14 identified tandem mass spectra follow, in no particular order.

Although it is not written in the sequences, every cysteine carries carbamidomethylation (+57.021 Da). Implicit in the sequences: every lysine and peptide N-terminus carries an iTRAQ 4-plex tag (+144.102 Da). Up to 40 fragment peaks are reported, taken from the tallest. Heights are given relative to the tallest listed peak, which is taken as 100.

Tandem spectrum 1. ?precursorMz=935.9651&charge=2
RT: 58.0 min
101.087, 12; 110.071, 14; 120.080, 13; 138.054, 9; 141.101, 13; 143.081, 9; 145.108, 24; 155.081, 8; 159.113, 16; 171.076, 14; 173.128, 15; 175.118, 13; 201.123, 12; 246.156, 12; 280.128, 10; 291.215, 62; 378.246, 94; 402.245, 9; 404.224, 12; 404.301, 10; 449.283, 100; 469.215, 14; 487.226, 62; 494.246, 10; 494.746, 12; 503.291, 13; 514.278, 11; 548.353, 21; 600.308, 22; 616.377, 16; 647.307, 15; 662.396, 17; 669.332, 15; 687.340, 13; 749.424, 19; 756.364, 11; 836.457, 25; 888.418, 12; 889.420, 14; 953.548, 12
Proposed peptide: YSFCTDHTVLVQTR
Match confidence: 90%
Competing matches: none
Identified fragments:
cleaved tag	145.108
y5	616.377
immonium H	110.071
immonium F	120.080
y1	175.118
y4	503.291
y8	953.548
y3	404.224
a3	514.278

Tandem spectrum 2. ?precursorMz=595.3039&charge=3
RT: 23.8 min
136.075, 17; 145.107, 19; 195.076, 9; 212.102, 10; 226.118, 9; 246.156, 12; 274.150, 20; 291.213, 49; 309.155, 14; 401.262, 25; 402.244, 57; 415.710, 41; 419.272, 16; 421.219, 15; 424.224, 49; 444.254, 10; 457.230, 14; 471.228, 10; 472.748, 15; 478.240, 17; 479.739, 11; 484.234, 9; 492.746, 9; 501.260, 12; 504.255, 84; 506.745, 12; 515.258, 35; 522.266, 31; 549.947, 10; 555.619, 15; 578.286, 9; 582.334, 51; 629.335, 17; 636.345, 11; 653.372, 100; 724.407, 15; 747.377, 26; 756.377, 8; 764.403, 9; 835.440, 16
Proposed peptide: EQAWQRPDGQPATR
Match confidence: 90%
Competing matches: none
Identified fragments:
y13^3	504.255
b1	274.150
cleaved tag	145.107
y6	629.335
a1	246.156
y4	444.254
b8^2	578.286

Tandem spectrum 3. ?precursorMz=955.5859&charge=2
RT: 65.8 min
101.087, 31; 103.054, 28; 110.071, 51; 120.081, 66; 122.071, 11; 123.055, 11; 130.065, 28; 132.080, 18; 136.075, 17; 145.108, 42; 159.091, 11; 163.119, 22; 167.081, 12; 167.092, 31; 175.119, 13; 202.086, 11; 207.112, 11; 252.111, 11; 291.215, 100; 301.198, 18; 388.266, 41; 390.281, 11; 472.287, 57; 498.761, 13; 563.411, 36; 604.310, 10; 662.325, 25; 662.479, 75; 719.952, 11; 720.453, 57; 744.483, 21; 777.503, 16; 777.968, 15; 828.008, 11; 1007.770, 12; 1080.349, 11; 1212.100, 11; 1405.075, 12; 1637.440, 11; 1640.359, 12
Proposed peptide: LVDKFLEDVKK
Match confidence: 99%
Competing matches: none
Identified fragments:
y1	291.215
y3	662.479
immonium F	120.081
b3	472.287
cleaved tag	145.108
y2	563.411
b4	744.483
y4	777.503
y8^2	719.952

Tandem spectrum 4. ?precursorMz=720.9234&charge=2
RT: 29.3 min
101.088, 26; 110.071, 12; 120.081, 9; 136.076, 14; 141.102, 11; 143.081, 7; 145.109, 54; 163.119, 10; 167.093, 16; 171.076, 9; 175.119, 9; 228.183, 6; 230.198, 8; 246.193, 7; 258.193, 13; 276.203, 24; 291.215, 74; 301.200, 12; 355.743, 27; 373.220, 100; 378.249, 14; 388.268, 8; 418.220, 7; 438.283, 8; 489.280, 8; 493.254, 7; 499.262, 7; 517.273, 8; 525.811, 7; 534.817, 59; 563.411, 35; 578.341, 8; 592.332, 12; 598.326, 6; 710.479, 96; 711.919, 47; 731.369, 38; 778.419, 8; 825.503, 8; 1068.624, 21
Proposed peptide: LDGSVDFKK
Match confidence: 99%
Competing matches: none
Identified fragments:
b2	373.220
y3	710.479
y1	291.215
y7^2	534.817
cleaved tag	145.109
p-18^2	711.919
b6	731.369
y2	563.411
y7	1068.624
b1	258.193
y8^2	592.332
immonium F	120.081
y4	825.503
b4	517.273
a4	489.280
a1	230.198
b4-18	499.262
y7-18^2	525.811
b5-18	598.326

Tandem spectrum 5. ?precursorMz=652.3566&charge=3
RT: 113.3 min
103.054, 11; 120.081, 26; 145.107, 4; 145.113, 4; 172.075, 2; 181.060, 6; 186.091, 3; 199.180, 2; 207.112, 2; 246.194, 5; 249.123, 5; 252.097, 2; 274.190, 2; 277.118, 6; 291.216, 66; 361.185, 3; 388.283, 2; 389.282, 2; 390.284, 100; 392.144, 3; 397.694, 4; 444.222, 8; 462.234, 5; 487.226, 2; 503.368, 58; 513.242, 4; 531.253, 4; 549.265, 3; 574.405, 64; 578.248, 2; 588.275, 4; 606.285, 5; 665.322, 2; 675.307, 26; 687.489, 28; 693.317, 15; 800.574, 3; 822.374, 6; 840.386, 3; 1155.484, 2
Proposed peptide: SETSGSFEDALLAIVK
Match confidence: 99%
Competing matches: none
Identified fragments:
y2	390.284
y1	291.216
y4	574.405
y3	503.368
y5	687.489
b6-18	675.307
immonium F	120.081
b6	693.317
b3-18	444.222
int. FE	277.118
b7-18	822.374
int. FE-28	249.123
b5	606.285
b3	462.234
b5-18	588.275
b4-18	531.253
b4	549.265
b2	361.185
int. FED	392.144
b7	840.386
y6	800.574
y1-17	274.190
a6	665.322
b10	1155.484

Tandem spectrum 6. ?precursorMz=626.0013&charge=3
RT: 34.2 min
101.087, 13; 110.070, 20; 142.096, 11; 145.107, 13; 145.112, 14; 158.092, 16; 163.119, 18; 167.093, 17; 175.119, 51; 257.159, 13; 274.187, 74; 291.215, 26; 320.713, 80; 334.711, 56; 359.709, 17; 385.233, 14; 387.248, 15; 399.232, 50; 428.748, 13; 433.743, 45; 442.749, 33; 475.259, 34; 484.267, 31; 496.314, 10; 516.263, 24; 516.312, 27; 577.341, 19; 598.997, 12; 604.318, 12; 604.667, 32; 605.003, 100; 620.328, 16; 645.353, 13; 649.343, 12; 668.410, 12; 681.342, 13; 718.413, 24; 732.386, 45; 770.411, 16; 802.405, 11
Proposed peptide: NKHESM[Oxidation]ISELEVR
Match confidence: 99%
Competing matches: none
Identified fragments:
y2	274.187
b3^2	334.711
y1	175.119
b4^2	399.232
y6	732.386
b5-18^2	433.743
b5^2	442.749
p-64^3	604.667
y4	516.312
b6^2	516.263
immonium H	110.070
y1-17	158.092
p-17^3	620.328
y5	645.353
y2-17	257.159
b3	668.410

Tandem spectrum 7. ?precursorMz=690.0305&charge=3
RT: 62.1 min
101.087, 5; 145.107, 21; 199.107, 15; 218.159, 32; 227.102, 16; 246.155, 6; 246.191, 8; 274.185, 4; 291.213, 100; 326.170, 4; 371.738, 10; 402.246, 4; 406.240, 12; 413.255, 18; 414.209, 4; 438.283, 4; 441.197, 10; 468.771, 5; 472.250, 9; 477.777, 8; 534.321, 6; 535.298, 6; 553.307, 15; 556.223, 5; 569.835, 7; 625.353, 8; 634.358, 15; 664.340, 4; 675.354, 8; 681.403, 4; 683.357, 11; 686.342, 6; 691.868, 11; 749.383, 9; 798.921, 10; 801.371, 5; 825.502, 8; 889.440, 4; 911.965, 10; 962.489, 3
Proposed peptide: TPEVDDEALEKFDK
Match confidence: 99%
Competing matches: none
Identified fragments:
y1	291.213
a1	218.159
y4^2	413.255
int. PE	227.102
int. PE-28	199.107
y3	553.307
y8^2	634.358
y2	406.240
y9^2	691.868
y9-17^2	683.357
int. PEVD	441.197
y11^2	798.921
y13^2	911.965
b3	472.250
y10^2	749.383
y4	825.502
y8-18^2	625.353
y5^2	477.777
y7^2	569.835
y3-18	535.298
b5	686.342
b1	246.155
y6^2	534.321
int. PEVDD	556.223
y5-18^2	468.771
b6	801.371
int. EKFD	664.340
int. PEV	326.170
int. EK	402.246
y1-17	274.185
b13^2	889.440

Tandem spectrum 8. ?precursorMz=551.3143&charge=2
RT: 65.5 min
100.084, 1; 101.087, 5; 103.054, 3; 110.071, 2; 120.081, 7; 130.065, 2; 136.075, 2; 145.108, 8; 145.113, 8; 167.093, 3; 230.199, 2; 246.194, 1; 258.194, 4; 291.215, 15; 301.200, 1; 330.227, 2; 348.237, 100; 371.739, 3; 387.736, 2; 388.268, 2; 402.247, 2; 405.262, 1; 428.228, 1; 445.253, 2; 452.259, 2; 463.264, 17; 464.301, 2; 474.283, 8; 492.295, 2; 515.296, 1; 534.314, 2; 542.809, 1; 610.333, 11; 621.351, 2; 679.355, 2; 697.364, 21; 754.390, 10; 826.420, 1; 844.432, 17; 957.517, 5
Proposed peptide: IFSFDGK
Match confidence: 99%
Competing matches: none
Identified fragments:
y2	348.237
y5	697.364
y6	844.432
y3	463.264
y1	291.215
y4	610.333
b5	754.390
b3-18	474.283
cleaved tag	145.108
immonium F	120.081
b1	258.194
b4-18	621.351
y5-18	679.355
y2-18	330.227
a1	230.199
a3	464.301
y3-18	445.253
b3	492.295
b2	405.262
y6-18	826.420

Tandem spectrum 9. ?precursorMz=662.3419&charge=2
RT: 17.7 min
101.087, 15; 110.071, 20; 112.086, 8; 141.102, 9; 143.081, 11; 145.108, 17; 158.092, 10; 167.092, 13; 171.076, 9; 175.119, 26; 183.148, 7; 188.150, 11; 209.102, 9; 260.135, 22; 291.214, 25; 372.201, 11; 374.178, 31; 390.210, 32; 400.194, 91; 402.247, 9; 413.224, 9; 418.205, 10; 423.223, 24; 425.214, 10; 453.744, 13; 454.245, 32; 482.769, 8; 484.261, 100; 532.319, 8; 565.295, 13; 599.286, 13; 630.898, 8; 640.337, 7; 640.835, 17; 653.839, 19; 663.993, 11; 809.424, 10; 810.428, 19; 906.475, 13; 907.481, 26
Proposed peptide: DGTPPIDAHTR
Match confidence: 99%
Competing matches: none
Identified fragments:
y4	484.261
b3-18	400.194
a3	390.210
y1	175.119
int. PPID	423.223
b1	260.135
immonium H	110.071
cleaved tag	145.108
y5	599.286
y8	906.475
y8^2	453.744
b3	418.205
y1-17	158.092
y7	809.424
y3	413.224
int. AH	209.102
immonium R-17	112.086

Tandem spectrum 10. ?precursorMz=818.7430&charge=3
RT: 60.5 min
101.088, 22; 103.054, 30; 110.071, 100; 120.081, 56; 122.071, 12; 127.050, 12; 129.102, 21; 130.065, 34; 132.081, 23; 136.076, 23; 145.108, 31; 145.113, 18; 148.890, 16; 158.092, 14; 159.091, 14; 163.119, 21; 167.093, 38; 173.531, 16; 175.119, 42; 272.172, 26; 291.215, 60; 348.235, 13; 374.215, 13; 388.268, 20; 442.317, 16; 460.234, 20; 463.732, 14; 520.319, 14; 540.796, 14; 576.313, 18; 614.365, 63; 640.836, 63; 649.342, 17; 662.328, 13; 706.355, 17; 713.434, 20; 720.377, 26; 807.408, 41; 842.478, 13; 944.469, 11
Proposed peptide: ILAGDVETHAEMVHSAFQAQR
Match confidence: 99%
Competing matches: none
Identified fragments:
immonium H	110.071
b11^2	640.836
b5	614.365
immonium F	120.081
y1	175.119
y7	807.408
y6	720.377
b6	713.434
b10^2	576.313
b12^2	706.355
y5	649.342
b3	442.317
y8-18^2	463.732
b9^2	540.796
y1-17	158.092
y3	374.215
b7	842.478
y8	944.469

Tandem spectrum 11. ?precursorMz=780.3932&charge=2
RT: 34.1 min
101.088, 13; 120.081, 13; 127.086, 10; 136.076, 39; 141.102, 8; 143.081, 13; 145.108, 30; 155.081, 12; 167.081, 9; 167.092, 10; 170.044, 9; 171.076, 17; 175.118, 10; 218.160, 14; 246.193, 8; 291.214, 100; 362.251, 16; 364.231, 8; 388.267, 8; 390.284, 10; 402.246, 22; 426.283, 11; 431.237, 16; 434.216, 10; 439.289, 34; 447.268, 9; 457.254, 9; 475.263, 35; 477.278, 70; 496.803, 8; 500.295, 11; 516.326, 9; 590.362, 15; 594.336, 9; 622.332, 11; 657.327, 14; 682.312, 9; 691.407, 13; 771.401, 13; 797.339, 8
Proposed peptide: TTQFSCTLGEK
Match confidence: 90%
Competing matches: none
Identified fragments:
y1	291.214
y3	477.278
b3	475.263
cleaved tag	145.108
y2-18	402.246
y4	590.362
a1	218.160
immonium F	120.081
y5	691.407
p-18^2	771.401
b4	622.332
a3	447.268
a4	594.336
b3-18	457.254

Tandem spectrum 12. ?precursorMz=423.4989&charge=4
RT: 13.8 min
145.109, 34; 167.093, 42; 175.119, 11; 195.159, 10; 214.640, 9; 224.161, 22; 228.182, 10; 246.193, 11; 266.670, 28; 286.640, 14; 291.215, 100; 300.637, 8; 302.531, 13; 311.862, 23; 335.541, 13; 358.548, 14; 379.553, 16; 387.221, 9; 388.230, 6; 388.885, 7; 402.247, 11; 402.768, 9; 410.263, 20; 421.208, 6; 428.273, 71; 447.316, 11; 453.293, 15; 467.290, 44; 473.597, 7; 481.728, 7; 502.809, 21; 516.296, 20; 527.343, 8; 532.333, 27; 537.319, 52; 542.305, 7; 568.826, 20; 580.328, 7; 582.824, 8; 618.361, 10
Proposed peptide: KDKEACVHK
Match confidence: 99%
Competing matches: none
Identified fragments:
y1	291.215
y2	428.273
b4^2	467.290
cleaved tag	145.109
b2^2	266.670
b2	532.333
b4^3	311.862
b5^2	502.809
y2-18	410.263
b5^3	335.541
int. KE	402.247
b3^2	402.768
y2^2	214.640
y7^3	387.221
b6^2	582.824
y3	527.343
b6^3	388.885
y7^2	580.328
int. DK	388.230

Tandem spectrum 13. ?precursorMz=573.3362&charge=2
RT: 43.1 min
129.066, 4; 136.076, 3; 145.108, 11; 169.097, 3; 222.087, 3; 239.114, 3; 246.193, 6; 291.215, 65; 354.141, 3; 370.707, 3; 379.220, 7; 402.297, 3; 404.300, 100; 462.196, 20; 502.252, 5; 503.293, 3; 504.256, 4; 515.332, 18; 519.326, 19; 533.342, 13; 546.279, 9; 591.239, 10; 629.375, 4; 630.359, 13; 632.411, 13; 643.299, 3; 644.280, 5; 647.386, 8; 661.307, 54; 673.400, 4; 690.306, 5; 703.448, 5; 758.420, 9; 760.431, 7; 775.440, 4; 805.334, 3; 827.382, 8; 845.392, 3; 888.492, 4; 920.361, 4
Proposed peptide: IQSGLGALSR
Match confidence: 90%
Competing matches: none
Identified fragments:
cleaved tag	145.108
y8	760.431
y9	888.492
y7	673.400
y5	503.293

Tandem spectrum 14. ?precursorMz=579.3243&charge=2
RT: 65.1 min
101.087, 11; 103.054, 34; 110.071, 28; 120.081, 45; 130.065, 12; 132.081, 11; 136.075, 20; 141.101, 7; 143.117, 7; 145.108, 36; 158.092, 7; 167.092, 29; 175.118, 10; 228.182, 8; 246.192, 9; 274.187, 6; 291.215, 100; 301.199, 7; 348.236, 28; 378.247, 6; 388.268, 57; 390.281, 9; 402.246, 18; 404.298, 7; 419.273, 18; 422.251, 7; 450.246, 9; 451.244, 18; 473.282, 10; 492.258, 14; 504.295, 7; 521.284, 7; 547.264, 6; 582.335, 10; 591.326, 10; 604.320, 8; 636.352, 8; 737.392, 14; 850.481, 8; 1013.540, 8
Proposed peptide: YLTYLNAR
Match confidence: 90%
Competing matches: none
Identified fragments:
cleaved tag	145.108
immonium Y	136.075
y6	737.392
y4	473.282
y1	175.118
y7	850.481
y5	636.352
b3-18	504.295
y1-17	158.092

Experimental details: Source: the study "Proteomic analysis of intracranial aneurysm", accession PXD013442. The sample was taken from Homo sapiens. Recorded for this sample: material: brain vessel tissue; groups in itraq mix: control and three intracranial aneurysm subgroups (pooled). The sample was digested using trypsin. Setup: LTQ Orbitrap, HCD.